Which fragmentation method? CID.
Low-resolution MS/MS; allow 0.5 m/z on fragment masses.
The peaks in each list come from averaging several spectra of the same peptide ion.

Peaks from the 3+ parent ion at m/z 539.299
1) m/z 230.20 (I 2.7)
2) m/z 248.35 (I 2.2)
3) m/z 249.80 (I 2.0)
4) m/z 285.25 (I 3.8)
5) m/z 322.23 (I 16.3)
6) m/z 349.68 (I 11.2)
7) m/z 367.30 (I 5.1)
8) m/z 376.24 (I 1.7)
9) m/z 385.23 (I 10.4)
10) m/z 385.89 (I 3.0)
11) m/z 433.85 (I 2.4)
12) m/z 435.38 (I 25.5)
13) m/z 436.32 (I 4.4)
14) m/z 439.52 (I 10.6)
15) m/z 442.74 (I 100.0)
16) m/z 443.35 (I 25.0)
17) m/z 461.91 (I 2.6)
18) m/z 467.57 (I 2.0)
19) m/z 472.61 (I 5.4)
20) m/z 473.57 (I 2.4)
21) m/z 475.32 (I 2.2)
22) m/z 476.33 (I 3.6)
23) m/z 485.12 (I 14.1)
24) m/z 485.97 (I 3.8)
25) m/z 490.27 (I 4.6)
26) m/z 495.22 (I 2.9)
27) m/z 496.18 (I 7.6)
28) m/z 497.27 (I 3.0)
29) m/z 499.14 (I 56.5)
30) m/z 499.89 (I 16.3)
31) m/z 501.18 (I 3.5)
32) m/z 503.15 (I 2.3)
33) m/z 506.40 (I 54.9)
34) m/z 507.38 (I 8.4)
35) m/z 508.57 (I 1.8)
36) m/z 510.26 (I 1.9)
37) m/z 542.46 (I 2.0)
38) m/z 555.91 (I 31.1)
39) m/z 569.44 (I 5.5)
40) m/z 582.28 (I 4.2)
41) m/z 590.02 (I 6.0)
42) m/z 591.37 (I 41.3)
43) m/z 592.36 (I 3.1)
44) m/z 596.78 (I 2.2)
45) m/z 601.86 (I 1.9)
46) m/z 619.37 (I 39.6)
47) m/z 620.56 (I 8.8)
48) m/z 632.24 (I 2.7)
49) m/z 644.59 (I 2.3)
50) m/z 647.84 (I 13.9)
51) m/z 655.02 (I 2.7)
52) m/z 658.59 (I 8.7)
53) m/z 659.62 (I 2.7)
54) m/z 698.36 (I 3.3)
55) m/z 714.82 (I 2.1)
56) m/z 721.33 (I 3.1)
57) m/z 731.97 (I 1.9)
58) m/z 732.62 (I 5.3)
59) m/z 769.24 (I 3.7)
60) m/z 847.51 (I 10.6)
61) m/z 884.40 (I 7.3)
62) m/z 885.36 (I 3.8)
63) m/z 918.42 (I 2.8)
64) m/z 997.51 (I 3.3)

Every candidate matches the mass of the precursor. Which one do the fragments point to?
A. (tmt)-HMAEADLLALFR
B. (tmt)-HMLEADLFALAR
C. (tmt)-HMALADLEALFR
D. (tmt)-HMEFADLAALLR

Option: A; peptide: (tmt)-HMAEADLLALFR. Matches among the b and y ions: 23 for A, 4 for B, 12 for C and 6 for D.

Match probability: 99%
Assignments:
| m/z | ion |
|---|---|
| 322.23 | y2 |
| 349.68 | b4 2+ |
| 367.30 | b1 |
| 385.23 | b5 2+ |
| 435.38 | y3 |
| 436.32 | y3 13C |
| 442.74 | b6 2+ |
| 499.14 | b7 2+ |
| 506.40 | y4 |
| 507.38 | y4 13C |
| 555.91 | b8 2+ |
| 569.44 | b3 |
| 591.37 | b9 2+ |
| 619.37 | y5 |
| 620.56 | y5 13C |
| 647.84 | b10 2+ |
| 698.36 | b4 |
| 732.62 | y6 |
| 847.51 | y7 |
| 884.40 | b6 |
| 885.36 | b6 13C |
| 997.51 | b7 |